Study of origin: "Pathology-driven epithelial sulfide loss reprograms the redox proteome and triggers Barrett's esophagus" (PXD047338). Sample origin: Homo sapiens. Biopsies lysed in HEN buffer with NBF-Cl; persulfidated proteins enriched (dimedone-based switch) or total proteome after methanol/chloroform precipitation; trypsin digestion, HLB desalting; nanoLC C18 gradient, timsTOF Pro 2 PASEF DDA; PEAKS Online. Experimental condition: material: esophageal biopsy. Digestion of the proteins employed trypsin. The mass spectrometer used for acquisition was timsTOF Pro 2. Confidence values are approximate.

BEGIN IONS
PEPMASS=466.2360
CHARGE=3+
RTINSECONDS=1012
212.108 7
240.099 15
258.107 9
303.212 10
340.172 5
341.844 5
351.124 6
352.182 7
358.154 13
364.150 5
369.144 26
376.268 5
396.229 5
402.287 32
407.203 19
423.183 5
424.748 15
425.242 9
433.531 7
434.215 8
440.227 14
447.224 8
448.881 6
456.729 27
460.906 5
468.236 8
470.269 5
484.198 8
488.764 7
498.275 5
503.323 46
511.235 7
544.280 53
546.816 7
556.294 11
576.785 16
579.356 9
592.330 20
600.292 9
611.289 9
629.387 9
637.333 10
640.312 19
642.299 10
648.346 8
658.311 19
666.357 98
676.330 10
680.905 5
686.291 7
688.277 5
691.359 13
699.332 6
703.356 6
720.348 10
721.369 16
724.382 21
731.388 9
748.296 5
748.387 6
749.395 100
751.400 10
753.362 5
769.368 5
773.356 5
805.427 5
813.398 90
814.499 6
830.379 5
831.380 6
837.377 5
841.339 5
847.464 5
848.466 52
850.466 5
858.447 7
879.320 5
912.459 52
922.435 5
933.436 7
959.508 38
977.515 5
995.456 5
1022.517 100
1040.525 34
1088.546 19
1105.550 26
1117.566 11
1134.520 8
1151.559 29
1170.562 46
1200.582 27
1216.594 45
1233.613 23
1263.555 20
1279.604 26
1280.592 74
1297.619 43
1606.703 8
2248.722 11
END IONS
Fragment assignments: 303.212 [y_2 +KR], 402.287 [y_3 +V], 503.323 [y_4 +T], 666.357 [y_5 +M(+31.99)], 813.398 [y_6 +M(+15.99)], 407.203 [y_6²⁺], 912.459 [y_7 +V], 456.729 [y_7²⁺], 1040.525 [y_8 +Q], 1297.619 [y_10 +QE], 648.346 [y_5-H2O], 749.395 [y_6-CH4SO], 848.466 [y_7-CH4SO], 1022.517 [y_8-H2O], 1151.559 [y_9-H2O], 1233.613 [y_10-CH4SO], 1279.604 [y_10-H2O], 1280.592 [y_10-NH3], 640.312 [y_10-H2O²⁺], 364.150 [M(+31.99)TV internal]
Best candidate: VQEQVM(+15.99)M(+31.99)TVKR
Est. probability: 0.90
Could also be: none found
Calculated monoisotopic mass: 1395.6850 Da; Matched intensity: 50%; Bond coverage: 8 of 10; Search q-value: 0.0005; Organism: Homo sapiens